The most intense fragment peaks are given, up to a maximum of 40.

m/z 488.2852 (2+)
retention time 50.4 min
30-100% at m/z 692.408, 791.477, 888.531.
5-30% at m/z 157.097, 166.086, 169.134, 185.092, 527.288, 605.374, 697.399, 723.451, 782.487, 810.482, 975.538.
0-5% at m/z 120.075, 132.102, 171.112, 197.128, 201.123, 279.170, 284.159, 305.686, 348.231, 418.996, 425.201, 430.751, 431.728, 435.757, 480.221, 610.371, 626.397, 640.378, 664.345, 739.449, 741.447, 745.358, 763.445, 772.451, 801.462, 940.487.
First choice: SPVSRIGLF
Estimated probability: 99%
Next best: none found
Molecular formula: C45H74N12O12; Monoisotopic mass: 974.5549 Da; Precursor error: +1.0 ppm; Intensity explained: 84%; Cleavages seen: 8 of 8; Source protein: Cytochrome b-c1 complex subunit 2, mitochondrial (UQCRC2, P22695); Residues: 56-64; Protein's organism: Homo sapiens; Order not fixed by the main ion series: none
Assignments:
ion	m/z
a2	157.097
y1	166.086
int. PV-CO	169.134
int. IG	171.112
b2	185.092
int. PV	197.128
y2	279.170
b3	284.159
b5	527.288
y5	605.374
b6	640.378
y6	692.408
b7	697.399
a8	782.487
y7	791.477
b8	810.482
y8	888.531

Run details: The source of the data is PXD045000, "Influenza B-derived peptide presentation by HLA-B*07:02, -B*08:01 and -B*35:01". Organism of origin: Homo sapiens. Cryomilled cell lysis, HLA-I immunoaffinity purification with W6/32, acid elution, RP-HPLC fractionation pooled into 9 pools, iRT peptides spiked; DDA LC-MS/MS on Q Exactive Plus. Recorded for this sample: strain: C1R.B*07:02; material: B-lymphoblastoid cells; genotype: transfected with HLA-B*07:02; treatment: uninfected; extract: HLA class I peptides immunopurified with W6/32 antibody; fraction: pool 5. Peptides analyzed as is, no protease digest.